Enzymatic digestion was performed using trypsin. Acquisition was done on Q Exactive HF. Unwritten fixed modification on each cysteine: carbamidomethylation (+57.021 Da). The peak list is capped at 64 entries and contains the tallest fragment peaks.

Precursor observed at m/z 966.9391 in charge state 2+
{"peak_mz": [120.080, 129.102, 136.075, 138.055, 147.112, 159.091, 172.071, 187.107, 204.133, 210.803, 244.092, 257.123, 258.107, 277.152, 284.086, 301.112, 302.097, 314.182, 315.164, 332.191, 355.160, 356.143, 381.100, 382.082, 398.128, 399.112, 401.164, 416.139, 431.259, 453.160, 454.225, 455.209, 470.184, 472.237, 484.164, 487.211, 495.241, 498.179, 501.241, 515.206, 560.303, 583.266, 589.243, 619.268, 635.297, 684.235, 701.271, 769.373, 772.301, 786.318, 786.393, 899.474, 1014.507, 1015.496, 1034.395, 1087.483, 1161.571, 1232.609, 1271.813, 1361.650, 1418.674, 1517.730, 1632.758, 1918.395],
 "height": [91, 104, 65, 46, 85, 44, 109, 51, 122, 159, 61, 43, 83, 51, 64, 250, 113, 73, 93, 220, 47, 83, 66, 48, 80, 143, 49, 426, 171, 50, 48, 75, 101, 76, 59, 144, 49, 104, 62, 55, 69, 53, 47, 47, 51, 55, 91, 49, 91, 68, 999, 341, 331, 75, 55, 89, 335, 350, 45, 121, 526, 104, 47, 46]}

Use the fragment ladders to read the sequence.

Precursor (2+) at m/z 966.9391: neutral mass 1931.864 Da.

The y-ion series, read from the C-terminus, with a start of 19.018 (water plus a proton):
y1 147.112: +128.094 = K
y2 204.133: +57.021 = G
y3 332.191: +128.058 = Q
y4 431.259: +99.068 = V
y5 560.303: +129.044 = E
y7 786.393: +226.090 = tentatively E + P, order unknown
y8 899.474: +113.081 = L/I
y9 1014.507: +115.033 = D
y10 1161.571: +147.064 = F
y11 1232.609: +71.038 = A
y12 1361.650: +129.041 = E
y13 1418.674: +57.024 = G
y14 1517.730: +99.056 = V
y15 1632.758: +115.028 = D
Taking the last y ion from MH+ leaves 300.11 = tentatively H + Y, or N + W, order unknown

b series, read from the N-terminus, starting from a proton (1.007):
b2 172.071: +171.064 = tentatively G + N, order unknown
b3 301.112: +129.041 = E
b4 416.139: +115.027 = D
b5 515.206: +99.067 = V
b(n) 701.271: +186.065 = tentatively W, or A + D, or E + G, order unknown
b(n) 772.301: +71.030 = A
b(n) 1034.395: +262.094 = tentatively D + F, or M + M, order unknown

From these steps alone: {171.064}EDVGEAFDL{226.090}EVQGK. Read L as L or I.

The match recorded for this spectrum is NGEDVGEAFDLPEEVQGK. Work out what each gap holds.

NG weighs 171.064, for the gap of 171.064.
PE weighs 226.095, for the gap of 226.090.
The peptide's calculated mass is 1931.875 Da.

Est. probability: 90%
Explained peaks: 120.080 (imm(F)), 129.102 (y1-18), 147.112 (y1), 172.071 (b2), 187.107 (y2-17), 204.133 (y2), 258.107 (internal GEA), 284.086 (b3-17), 301.112 (b3), 302.097 (internal GED), 314.182 (y3-18), 315.164 (y3-17), 332.191 (y3), 356.143 (internal PEE), 398.128 (b4-18), 399.112 (b4-17), 401.164 (internal GEDV), 416.139 (b4), 431.259 (y4), 455.209 (internal DLPE), 487.211 (a5), 498.179 (b5-17), 515.206 (b5), 560.303 (y5), 583.266 (internal PEEVQ), 701.271 (b7), 769.373 (y7-17), 772.301 (b8), 786.393 (y7), 899.474 (y8), 1014.507 (y9), 1034.395 (b10), 1161.571 (y10), 1232.609 (y11), 1361.650 (y12), 1418.674 (y13), 1517.730 (y14), 1632.758 (y15)